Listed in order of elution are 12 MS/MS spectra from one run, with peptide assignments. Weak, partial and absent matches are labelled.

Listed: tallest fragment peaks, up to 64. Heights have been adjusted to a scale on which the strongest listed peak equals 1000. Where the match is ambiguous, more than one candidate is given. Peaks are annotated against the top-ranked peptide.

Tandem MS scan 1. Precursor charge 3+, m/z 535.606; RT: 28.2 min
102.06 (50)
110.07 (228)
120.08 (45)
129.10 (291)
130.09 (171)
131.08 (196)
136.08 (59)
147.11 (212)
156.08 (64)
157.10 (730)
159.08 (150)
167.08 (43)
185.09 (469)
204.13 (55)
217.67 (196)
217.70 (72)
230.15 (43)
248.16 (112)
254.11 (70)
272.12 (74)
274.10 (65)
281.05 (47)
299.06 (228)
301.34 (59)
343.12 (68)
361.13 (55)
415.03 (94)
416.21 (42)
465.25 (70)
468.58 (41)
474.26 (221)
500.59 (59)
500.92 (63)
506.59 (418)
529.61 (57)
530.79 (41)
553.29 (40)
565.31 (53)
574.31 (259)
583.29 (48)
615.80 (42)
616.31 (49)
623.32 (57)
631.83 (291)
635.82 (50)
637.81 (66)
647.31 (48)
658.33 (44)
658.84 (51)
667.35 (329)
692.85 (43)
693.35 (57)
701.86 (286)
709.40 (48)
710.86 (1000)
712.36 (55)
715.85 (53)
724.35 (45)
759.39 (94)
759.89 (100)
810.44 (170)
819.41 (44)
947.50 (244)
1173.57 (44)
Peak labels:
| m/z | ion |
|---|---|
| 110.07 | imm. H |
| 120.08 | imm. F |
| 129.10 | y1-18 |
| 130.09 | y1-17 |
| 131.08 | internal-SA-28 |
| 147.11 | y1 |
| 157.10 | a2 |
| 159.08 | internal-SA |
| 167.08 | b2-18 |
| 185.09 | b2 |
| 230.15 | y2-18 |
| 248.16 | y2 |
| 254.11 | b3-18 |
| 272.12 | b3 |
| 274.10 | internal-SAD |
| 361.13 | internal-SADS |
| 465.25 | y8-18^2+ |
| 474.26 | y8^2+ |
| 506.59 | y14^3+ |
| 529.61 | prec-18^3+ |
| 530.79 | y9^2+ |
| 553.29 | y5 |
| 565.31 | y10-18^2+ |
| 574.31 | y10^2+ |
| 623.32 | y11-17^2+ |
| 631.83 | y11^2+ |
| 658.33 | y12-18^2+ |
| 658.84 | y12-17^2+ |
| 667.35 | y12^2+ |
| 701.86 | y13-18^2+ |
| 709.40 | y6 |
| 710.86 | y13^2+ |
| 759.39 | y14^2+ |
| 759.89 | y14^2+ M+1 |
| 810.44 | y7 |
| 947.50 | y8 |
Plausible peptides:
#1 SPSADSIHTRTGFTK (99%)
Chemical formula: C68H109N21O24
Bond coverage: 12 of 14
Source protein: Phosphatidylinositide phosphatase SAC2 (Inpp5f, Q8CDA1)
Residues whose order the peaks leave open: T11-F13

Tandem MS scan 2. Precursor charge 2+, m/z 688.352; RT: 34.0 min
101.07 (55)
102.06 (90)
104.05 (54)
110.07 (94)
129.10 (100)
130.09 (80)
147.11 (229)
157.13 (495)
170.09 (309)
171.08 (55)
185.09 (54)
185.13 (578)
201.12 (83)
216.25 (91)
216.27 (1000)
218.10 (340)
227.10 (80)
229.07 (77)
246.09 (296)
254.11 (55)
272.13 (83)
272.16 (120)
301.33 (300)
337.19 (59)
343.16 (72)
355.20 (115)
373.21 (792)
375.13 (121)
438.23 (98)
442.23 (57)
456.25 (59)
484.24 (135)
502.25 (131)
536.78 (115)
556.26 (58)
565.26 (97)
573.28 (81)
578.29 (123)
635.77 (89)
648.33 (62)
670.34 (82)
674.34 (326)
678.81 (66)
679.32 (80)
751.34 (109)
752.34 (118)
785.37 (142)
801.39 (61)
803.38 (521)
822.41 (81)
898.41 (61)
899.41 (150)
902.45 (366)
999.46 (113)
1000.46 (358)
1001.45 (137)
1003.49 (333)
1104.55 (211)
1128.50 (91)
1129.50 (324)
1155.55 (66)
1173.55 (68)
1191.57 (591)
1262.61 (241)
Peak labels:
| m/z | ion |
|---|---|
| 102.06 | imm. E |
| 129.10 | y1-18 |
| 130.09 | y1-17 |
| 147.11 | y1 |
| 157.13 | a2 |
| 185.13 | b2 |
| 201.12 | internal-TV |
| 227.10 | internal-EP |
| 272.16 | b3 |
| 355.20 | b4-18 |
| 373.21 | b4 |
| 456.25 | b5-18 |
| 484.24 | y4-18 |
| 502.25 | y4 |
| 556.26 | y5-17 |
| 674.34 | y6 |
| 785.37 | y7-18 |
| 803.38 | y7 |
| 902.45 | y8 |
| 1003.49 | b10 |
| 1104.55 | y10 |
| 1173.55 | y11-18 |
| 1191.57 | y11 |
| 1262.61 | y12 |
Plausible peptides:
#1 IASTTVETAEPEK (99%)
Chemical formula: C58H98N14O24
Bond coverage: 10 of 12
Source protein: Rab GDP dissociation inhibitor alpha (Gdi1, P50396)
Residues whose order the peaks leave open: T8-A9, P11-E12

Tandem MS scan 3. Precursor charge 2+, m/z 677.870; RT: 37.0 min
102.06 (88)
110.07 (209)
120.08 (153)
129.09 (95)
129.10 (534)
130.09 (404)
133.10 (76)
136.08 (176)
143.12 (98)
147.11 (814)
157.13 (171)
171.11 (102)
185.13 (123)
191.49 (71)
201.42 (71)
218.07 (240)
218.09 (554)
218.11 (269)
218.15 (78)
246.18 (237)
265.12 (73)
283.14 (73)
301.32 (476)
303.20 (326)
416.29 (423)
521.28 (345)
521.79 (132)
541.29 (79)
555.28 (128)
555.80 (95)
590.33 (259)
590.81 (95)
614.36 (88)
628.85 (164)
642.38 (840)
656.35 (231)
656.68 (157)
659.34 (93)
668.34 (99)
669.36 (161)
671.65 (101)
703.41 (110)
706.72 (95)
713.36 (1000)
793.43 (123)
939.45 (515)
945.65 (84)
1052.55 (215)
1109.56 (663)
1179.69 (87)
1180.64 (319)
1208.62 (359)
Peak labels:
| m/z | ion |
|---|---|
| 102.06 | imm. E |
| 129.10 | y1-18 |
| 130.09 | y1-17 |
| 143.12 | internal-LG-28 |
| 147.11 | y1 |
| 157.13 | a2 |
| 171.11 | internal-LG |
| 185.13 | b2 |
| 246.18 | y2 |
| 303.20 | y3 |
| 416.29 | y4 |
| 521.28 | y9^2+ |
| 555.28 | b10^2+ |
| 642.38 | y6 |
| 669.36 | prec-17^2+ |
| 713.36 | b6 |
| 939.45 | b8 |
| 1052.55 | b9 |
| 1109.56 | b10 |
| 1180.64 | a11 |
| 1208.62 | b11 |
Plausible peptides:
#1 ALEQRDPELGVK (99%)
Chemical formula: C58H99N17O20
Bond coverage: 7 of 11
Source protein: Elongation factor Tu, mitochondrial (Tufm, Q8BFR5)
Residues whose order the peaks leave open: A1-L2, Q4-D6, P7-E8

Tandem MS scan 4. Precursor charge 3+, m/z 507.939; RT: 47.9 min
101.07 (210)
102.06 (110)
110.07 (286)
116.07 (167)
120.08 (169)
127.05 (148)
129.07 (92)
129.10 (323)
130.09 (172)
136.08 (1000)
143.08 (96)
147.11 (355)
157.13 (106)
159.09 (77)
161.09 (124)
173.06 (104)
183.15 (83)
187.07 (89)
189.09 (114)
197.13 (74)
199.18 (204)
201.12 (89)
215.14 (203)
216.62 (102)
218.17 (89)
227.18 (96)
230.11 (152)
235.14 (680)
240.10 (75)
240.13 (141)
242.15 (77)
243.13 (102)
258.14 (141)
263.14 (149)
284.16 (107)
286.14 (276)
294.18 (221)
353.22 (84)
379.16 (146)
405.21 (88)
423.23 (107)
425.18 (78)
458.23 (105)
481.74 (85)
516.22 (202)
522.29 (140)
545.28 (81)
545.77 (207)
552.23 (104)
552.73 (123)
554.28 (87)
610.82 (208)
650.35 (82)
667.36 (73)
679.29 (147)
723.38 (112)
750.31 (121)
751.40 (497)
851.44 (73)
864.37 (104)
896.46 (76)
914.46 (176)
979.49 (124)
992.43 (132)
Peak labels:
| m/z | ion |
|---|---|
| 101.07 | imm. Q |
| 120.08 | imm. F |
| 129.10 | y1-18 |
| 130.09 | y1-17 |
| 147.11 | y1 |
| 161.09 | a2 |
| 189.09 | b2 |
| 284.16 | b3-18 |
| 481.74 | y8-17^2+ |
| 545.28 | y9-18^2+ |
| 545.77 | y9-17^2+ |
| 554.28 | y9^2+ |
| 610.82 | y10^2+ |
| 667.36 | y11^2+ |
| 723.38 | y6 |
| 851.44 | y7 |
| 979.49 | y8 |
Plausible peptides:
#1 STILQQQFN(deam)RTGK (90%)
Chemical formula: C65H108N20O22
Bond coverage: 7 of 12
Source protein: Talin-2 (Tln2, Q71LX4)
Residues whose order the peaks leave open: S1-T2, F8-G12

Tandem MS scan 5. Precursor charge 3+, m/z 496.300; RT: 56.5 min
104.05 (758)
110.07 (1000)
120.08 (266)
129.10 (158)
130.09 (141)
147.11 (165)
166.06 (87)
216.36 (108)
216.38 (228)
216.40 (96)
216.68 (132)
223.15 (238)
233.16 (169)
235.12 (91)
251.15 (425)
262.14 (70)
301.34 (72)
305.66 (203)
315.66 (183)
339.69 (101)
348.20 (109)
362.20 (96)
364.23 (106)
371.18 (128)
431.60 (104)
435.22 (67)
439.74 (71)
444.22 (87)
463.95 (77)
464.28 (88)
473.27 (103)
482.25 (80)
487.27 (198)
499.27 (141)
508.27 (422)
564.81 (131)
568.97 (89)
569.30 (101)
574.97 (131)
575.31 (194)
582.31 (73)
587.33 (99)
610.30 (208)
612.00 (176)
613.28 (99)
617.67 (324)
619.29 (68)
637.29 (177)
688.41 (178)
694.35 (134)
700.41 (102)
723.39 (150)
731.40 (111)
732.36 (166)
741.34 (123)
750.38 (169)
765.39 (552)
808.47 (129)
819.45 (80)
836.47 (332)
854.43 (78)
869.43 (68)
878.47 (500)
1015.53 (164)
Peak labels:
| m/z | ion |
|---|---|
| 110.07 | imm. H |
| 129.10 | y1-18 |
| 130.09 | y1-17 |
| 147.11 | y1 |
| 431.60 | y13^3+ |
| 463.95 | y14^3+ |
| 464.28 | y14^3+ M+1 |
| 487.27 | y5-17 |
| 587.33 | b6 |
| 688.41 | y7 |
| 700.41 | b7 |
Plausible peptides:
#1 PPHLAALVLARGGSK (65%)
#2 something else (35%)

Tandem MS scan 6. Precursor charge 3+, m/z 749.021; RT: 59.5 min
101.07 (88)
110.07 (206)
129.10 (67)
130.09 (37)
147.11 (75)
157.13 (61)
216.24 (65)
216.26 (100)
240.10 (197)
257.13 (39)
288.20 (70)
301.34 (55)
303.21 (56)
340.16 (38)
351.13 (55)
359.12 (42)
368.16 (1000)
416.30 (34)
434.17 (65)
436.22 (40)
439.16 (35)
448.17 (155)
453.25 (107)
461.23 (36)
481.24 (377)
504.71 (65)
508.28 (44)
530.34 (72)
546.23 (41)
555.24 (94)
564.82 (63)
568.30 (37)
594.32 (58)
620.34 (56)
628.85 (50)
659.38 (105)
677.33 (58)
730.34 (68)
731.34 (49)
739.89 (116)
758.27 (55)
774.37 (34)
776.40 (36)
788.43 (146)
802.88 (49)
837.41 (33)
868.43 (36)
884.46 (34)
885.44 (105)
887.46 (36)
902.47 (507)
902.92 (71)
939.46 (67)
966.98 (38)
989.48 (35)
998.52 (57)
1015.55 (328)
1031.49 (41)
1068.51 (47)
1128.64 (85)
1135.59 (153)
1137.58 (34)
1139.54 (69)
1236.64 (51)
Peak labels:
| m/z | ion |
|---|---|
| 110.07 | imm. H |
| 129.10 | y1-18 |
| 130.09 | y1-17 |
| 147.11 | y1 |
| 439.16 | b8-18^2+ |
| 448.17 | b8^2+ |
| 504.71 | b9^2+ |
| 546.23 | b10-18^2+ |
| 555.24 | b10^2+ |
| 568.30 | y10^2+ |
| 758.27 | b7 |
| 868.43 | y7 |
| 1135.59 | y10 |
| 1236.64 | y11 |
Plausible peptides:
#1 HNNCMASHLTPAVYARLCDK at M+1 (85%)
#2 something else (15%)
Chemical formula: C94H150N30O28S3
Bond coverage: 6 of 19
Source protein: Creatine kinase U-type, mitochondrial (Ckmt1, P30275)
Residues whose order the peaks leave open: H1-S7, P11-V13, Y14-D19

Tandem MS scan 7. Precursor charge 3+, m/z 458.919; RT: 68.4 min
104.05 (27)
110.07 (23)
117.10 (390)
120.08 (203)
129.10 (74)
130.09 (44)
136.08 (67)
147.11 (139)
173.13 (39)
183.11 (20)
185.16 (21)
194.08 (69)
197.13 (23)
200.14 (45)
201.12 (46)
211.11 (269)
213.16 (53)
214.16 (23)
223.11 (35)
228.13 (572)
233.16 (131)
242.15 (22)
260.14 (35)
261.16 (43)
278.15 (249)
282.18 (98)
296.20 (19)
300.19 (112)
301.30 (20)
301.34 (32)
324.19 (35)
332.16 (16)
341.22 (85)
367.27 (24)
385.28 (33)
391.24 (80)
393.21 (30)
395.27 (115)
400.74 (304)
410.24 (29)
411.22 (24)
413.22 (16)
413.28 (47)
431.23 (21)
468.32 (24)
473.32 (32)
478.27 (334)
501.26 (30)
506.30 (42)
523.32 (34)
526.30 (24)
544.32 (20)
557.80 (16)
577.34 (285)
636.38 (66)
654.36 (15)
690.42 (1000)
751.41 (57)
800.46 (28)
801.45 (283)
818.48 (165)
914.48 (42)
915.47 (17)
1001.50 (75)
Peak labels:
| m/z | ion |
|---|---|
| 120.08 | imm. F |
| 129.10 | y1-18 |
| 130.09 | y1-17 |
| 136.08 | imm. Y |
| 147.11 | y1 |
| 233.16 | a2 |
| 261.16 | b2 |
| 473.32 | y4 |
| 501.26 | y8^2+ |
| 557.80 | y9^2+ |
| 636.38 | y5 |
| 751.41 | y6 |
| 914.48 | y7 |
| 1001.50 | y8 |
Plausible peptides:
#1 LFLSYDYAVRK (90%)
Chemical formula: C66H99N15O17
Bond coverage: 7 of 10
Source protein: Prenylcysteine oxidase 1 (Pcyox1, Q9CQF9)
Residues whose order the peaks leave open: L1-F2, A8-R10

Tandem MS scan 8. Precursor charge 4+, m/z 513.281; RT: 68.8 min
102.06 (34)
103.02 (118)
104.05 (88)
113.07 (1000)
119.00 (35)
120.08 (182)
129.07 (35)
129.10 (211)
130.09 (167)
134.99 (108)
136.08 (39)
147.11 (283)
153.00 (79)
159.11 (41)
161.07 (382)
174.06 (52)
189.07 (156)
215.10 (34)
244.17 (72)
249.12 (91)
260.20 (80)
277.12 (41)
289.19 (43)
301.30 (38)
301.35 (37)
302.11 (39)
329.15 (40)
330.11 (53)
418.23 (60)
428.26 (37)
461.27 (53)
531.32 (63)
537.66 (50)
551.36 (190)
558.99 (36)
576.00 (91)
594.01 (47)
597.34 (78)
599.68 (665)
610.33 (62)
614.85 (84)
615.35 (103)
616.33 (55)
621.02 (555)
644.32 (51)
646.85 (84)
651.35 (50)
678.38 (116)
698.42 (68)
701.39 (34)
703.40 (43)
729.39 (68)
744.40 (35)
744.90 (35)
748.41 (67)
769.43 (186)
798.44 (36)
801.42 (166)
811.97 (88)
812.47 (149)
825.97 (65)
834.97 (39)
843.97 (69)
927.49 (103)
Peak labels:
| m/z | ion |
|---|---|
| 104.05 | imm. M |
| 129.10 | y1-18 |
| 130.09 | y1-17 |
| 147.11 | y1 |
| 161.07 | a2 |
| 189.07 | b2 |
| 260.20 | y2 |
| 461.27 | y4 |
| 558.99 | y14^3+ |
| 597.34 | y15^3+ |
| 614.85 | y11-64^2+ |
| 615.35 | y11-64^2+ M+1 |
| 621.02 | y16^3+ |
| 644.32 | b6 |
| 646.85 | y11^2+ |
| 703.40 | y12^2+ |
Plausible peptides:
#1 GMADRIISM(ox)RTQLVSNLK at M+1 (90%)
Chemical formula: C85H153N27O27S2
Bond coverage: 8 of 17
Source protein: Aspartate aminotransferase, mitochondrial (Got2, P05202)
Residues whose order the peaks leave open: G1-M2, R5-I6, S8-V14, S15-N16

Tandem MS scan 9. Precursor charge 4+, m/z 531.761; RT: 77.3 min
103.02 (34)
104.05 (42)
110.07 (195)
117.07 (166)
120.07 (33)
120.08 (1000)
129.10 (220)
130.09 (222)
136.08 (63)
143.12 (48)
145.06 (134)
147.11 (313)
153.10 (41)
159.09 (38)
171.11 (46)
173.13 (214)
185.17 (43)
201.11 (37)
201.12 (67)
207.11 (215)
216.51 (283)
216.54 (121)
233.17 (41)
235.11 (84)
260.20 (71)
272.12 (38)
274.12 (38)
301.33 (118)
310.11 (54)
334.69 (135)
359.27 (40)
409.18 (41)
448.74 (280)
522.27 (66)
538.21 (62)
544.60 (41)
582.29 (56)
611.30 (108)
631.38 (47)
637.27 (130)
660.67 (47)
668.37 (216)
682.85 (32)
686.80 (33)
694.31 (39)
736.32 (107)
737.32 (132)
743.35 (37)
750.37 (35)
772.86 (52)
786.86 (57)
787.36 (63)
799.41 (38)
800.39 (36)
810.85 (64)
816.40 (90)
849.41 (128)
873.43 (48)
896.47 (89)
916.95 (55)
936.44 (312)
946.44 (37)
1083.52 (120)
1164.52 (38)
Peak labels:
| m/z | ion |
|---|---|
| 104.05 | imm. M |
| 110.07 | imm. H |
| 117.07 | a2 |
| 120.08 | imm. F |
| 129.10 | y1-18 |
| 130.09 | y1-17 |
| 136.08 | imm. Y |
| 145.06 | b2 |
| 147.11 | y1 |
| 173.13 | internal-SL-28 |
| 201.12 | internal-SL |
| 207.11 | internal-SF-28 |
| 235.11 | internal-SF |
| 260.20 | y2 |
| 272.12 | internal-GDV |
| 274.12 | b3-18 |
| 310.11 | internal-HGD |
| 334.69 | y6^2+ |
| 359.27 | y3 |
| 409.18 | internal-HGDV |
| 448.74 | y8^2+ |
| 538.21 | internal-PMHGD |
| 544.60 | y14^3+ |
| 582.29 | y15^3+ |
| 611.30 | y16^3+ |
| 637.27 | internal-PMHGDV |
| 668.37 | y6 |
| 799.41 | y7 |
| 816.40 | y14^2+ |
| 896.47 | y8 |
Plausible peptides:
#1 GSFSLSVRDYDPMHGDVIK at M+1 (99%)
Chemical formula: C93H143N25O30S
Bond coverage: 10 of 18
Source protein: Tyrosine-protein kinase Lyn (Lyn, P25911)
Residues whose order the peaks leave open: G1-S2, S6-D11, H14-D16

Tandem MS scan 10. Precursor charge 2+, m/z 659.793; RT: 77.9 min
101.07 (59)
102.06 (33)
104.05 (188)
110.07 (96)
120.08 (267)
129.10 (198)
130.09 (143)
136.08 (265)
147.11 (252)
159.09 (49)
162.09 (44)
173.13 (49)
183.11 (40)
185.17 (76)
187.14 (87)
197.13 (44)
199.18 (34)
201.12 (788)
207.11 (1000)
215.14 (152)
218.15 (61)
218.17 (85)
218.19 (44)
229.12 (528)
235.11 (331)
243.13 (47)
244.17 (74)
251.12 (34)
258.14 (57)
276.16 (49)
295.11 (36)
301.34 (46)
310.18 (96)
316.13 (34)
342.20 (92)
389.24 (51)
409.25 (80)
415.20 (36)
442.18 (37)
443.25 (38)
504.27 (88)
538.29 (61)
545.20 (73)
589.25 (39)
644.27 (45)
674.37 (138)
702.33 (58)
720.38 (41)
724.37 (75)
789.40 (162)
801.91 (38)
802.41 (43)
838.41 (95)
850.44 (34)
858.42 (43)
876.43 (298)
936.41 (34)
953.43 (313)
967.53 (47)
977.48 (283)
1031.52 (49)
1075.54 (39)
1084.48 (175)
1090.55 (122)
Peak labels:
| m/z | ion |
|---|---|
| 102.06 | imm. E |
| 104.05 | imm. M |
| 120.08 | imm. F |
| 129.10 | y1-18 |
| 130.09 | y1-17 |
| 136.08 | imm. Y |
| 147.11 | y1 |
| 159.09 | imm. W |
| 201.12 | internal-EV-28 |
| 207.11 | a2 |
| 229.12 | internal-EV |
| 235.11 | b2 |
| 310.18 | y2 |
| 316.13 | internal-WE |
| 409.25 | y3 |
| 538.29 | y4 |
| 545.20 | internal-N(deam)NWE |
| 724.37 | y5 |
| 838.41 | y6 |
| 936.41 | y7-17 |
| 953.43 | y7 |
| 1084.48 | y8 |
Plausible peptides:
#1 SFMN(deam)NWEVYK (95%)
Chemical formula: C61H83N13O18S
Bond coverage: 8 of 9
Source protein: ATP-dependent 6-phosphofructokinase, muscle type (Pfkm, P47857)
Residues whose order the peaks leave open: S1-F2

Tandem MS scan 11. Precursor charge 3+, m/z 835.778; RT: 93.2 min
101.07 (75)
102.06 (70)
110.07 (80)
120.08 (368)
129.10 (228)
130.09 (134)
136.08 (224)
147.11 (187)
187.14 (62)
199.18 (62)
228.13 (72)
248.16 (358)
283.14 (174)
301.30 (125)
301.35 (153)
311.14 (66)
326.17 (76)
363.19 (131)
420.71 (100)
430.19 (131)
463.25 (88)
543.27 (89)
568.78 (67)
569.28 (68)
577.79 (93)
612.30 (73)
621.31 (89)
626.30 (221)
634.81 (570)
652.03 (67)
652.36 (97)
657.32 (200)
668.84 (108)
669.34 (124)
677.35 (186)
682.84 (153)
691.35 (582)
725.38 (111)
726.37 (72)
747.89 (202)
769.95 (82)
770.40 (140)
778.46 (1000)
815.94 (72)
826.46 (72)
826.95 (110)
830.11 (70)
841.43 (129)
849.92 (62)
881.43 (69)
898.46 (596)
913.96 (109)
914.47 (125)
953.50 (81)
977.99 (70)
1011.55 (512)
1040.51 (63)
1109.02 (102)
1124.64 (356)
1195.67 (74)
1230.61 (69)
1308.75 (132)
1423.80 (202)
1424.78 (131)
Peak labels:
| m/z | ion |
|---|---|
| 102.06 | imm. E |
| 110.07 | imm. H |
| 120.08 | imm. F |
| 129.10 | y1-18 |
| 130.09 | y1-17 |
| 147.11 | y1 |
| 228.13 | internal-NI |
| 420.71 | b7^2+ |
| 430.19 | y4 |
| 543.27 | y5 |
| 568.78 | b10-18^2+ |
| 569.28 | b10-17^2+ |
| 577.79 | b10^2+ |
| 626.30 | b11-17^2+ |
| 634.81 | b11^2+ |
| 657.32 | y6 |
| 682.84 | b12-17^2+ |
| 691.35 | b12^2+ |
| 726.37 | b6 |
| 747.89 | b13^2+ |
| 770.40 | y7 |
| 830.11 | prec-17^3+ |
| 841.43 | y8 |
| 881.43 | y9-17 |
| 898.46 | y9 |
| 953.50 | b8 |
| 1011.55 | y10 |
| 1040.51 | b9 |
| 1124.64 | y11 |
Plausible peptides:
#1 FRGHLDNISNNLLIGAINIEN(-nh3)GK (70%)
#2 something else (30%)

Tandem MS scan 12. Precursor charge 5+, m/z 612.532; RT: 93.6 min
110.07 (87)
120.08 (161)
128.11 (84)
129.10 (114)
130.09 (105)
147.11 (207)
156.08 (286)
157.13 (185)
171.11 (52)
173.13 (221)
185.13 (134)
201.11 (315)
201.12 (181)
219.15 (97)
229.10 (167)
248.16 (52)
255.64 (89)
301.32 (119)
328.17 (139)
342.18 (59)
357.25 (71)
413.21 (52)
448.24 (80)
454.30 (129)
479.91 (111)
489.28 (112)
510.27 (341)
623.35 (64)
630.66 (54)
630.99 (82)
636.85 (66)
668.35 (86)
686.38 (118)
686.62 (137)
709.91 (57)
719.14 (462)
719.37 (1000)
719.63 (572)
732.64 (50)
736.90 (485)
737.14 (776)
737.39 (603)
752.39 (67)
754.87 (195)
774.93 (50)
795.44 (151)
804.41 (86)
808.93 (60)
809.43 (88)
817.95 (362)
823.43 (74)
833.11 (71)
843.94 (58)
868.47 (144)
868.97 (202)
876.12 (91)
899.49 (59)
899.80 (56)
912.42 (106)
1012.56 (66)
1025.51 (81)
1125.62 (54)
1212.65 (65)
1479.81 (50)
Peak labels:
| m/z | ion |
|---|---|
| 120.08 | imm. F |
| 129.10 | y1-18 |
| 130.09 | y1-17 |
| 147.11 | y1 |
| 157.13 | a2 |
| 185.13 | b2 |
| 248.16 | y2 |
| 448.24 | y4 |
| 636.85 | y12^2+ |
| 686.38 | y13^2+ |
| 843.94 | b17^2+ |
Plausible peptides:
#1 IAMGAFDRTRPTVAAGAVGLAQRALDEATK at M+1 (60%)
#2 something else (40%)

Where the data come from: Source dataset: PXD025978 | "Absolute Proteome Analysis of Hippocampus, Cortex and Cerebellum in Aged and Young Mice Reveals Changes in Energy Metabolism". The sample derives from Mus musculus. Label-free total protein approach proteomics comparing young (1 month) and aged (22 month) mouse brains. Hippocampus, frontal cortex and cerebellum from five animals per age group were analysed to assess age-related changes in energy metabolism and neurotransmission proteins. Brain regions lysed in SDS; MED FASP digestion with LysC then trypsin without cysteine alkylation; LC-MS/MS on Q Exactive HF; MaxQuant analysis with total protein approach quantification. Sample conditions: strain: C57BL/10J; extract: SDS lysate, MED FASP LysC and trypsin digest. Proteins were subjected to digestion with trypsin. Fragmentation by HCD; spectra measured on Q Exactive HF.